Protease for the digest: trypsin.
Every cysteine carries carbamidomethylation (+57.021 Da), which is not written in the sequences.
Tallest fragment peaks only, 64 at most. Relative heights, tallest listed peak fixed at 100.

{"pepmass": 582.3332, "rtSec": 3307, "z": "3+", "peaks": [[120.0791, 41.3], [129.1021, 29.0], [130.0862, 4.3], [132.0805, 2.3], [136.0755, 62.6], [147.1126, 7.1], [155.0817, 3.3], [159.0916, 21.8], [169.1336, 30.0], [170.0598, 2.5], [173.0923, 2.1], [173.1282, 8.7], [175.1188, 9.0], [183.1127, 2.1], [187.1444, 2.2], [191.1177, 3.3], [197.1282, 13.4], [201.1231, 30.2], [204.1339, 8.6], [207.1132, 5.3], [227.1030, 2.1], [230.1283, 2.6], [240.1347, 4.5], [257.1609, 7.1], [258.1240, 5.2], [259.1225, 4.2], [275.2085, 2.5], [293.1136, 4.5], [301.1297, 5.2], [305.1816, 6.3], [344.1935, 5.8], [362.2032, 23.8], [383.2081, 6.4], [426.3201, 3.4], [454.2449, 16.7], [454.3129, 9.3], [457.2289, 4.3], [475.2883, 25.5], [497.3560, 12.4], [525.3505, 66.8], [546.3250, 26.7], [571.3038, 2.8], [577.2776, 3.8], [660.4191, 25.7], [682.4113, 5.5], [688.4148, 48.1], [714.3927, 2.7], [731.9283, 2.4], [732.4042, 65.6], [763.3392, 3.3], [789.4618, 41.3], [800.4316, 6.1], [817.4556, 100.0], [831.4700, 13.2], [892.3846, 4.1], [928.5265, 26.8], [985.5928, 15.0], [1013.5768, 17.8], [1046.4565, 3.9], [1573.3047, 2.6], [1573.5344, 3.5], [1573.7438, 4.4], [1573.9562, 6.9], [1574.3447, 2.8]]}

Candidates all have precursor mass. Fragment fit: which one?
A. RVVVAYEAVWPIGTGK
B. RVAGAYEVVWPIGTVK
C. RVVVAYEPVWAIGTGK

The answer is C. Match counts for b and y ions: 10 for A, 1 for B and 14 for C.

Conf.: 90%
Identified fragments:
mz,ion
120.0791,b2-NH3^2+
129.1021,y1-H2O
130.0862,y1-NH3
136.0755,Y immonium
147.1126,y1
159.0916,W immonium
169.1336,internal PV-CO
173.0923,y4-NH3^2+
197.1282,internal PV
204.1339,y2
227.1030,internal EP
230.1283,internal WA-CO
258.1240,internal WA
293.1136,internal YE
305.1816,y3
344.1935,y4-H2O
362.2032,y4
383.2081,internal PVW
426.3201,a4
454.2449,internal PVWA
454.3129,b4
475.2883,y5
497.3560,a5
525.3505,b5
546.3250,y6
660.4191,a6
688.4148,b6
714.3927,y7-H2O
732.4042,y7
789.4618,a7
800.4316,b7-NH3
817.4556,b7
831.4700,y8
928.5265,y9
1013.5768,b9